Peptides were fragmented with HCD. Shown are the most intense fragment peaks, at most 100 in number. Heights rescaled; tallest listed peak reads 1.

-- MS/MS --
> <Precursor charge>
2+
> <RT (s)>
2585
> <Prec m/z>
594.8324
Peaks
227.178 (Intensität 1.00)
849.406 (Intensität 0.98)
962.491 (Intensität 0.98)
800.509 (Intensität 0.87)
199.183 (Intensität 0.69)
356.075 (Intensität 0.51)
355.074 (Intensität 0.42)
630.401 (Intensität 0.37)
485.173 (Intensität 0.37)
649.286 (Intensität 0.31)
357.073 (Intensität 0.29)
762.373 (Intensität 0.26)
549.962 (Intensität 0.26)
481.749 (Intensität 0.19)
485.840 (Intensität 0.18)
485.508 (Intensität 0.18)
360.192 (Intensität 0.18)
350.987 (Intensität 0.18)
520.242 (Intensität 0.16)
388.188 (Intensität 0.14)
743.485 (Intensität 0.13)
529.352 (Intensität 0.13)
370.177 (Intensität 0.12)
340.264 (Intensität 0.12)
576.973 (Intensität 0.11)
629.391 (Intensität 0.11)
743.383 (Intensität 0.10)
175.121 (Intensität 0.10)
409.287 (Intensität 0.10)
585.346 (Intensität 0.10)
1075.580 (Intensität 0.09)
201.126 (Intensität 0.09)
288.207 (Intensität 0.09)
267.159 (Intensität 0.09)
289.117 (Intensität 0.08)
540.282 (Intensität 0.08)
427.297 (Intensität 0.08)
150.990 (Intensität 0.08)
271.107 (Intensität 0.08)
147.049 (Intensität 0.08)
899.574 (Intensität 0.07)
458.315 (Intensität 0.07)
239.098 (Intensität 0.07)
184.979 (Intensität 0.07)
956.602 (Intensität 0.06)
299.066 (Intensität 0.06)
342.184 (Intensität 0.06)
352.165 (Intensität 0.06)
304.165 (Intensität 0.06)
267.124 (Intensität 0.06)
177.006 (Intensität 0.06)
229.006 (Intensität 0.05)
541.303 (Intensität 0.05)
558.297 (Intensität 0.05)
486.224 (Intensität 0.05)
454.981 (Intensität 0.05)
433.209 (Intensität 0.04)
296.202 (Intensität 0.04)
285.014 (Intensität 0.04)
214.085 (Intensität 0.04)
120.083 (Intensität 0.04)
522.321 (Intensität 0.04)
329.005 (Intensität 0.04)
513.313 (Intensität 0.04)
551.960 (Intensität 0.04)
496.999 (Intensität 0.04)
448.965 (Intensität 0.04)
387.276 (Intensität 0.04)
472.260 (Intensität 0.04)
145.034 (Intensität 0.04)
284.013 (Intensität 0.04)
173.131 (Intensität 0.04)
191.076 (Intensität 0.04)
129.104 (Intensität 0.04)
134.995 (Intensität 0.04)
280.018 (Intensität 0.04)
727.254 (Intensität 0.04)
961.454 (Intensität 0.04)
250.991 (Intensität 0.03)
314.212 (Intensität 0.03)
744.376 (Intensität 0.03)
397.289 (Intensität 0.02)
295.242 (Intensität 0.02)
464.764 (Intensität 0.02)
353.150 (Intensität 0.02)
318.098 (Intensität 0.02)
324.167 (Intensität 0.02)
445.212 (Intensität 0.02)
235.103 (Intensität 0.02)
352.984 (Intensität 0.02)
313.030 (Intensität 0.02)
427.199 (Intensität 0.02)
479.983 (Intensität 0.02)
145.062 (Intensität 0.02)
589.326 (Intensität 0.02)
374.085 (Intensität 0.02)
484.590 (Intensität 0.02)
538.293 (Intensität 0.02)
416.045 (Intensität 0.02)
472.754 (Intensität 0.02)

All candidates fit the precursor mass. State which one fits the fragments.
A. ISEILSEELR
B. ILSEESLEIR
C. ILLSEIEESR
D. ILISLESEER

Chosen: D (ILISLESEER). Matched fragment ions of the b and y series: 5 for A, 8 for B, 11 for C and 14 for D.

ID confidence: 99%
Labelled peaks: 173.13 internal IS-CO; 175.12 y1; 199.18 a2; 201.13 internal IS; 227.18 b2; 296.20 internal LIS-H2O; 304.17 y2; 314.21 internal LIS; 340.26 b3; 409.29 b4-H2O; 427.30 b4; 433.21 y3; 481.75 y8 2+; 520.24 y4; 538.29 y9 2+; 649.29 y5; 762.37 y6; 849.41 y7; 962.49 y8; 1075.58 y9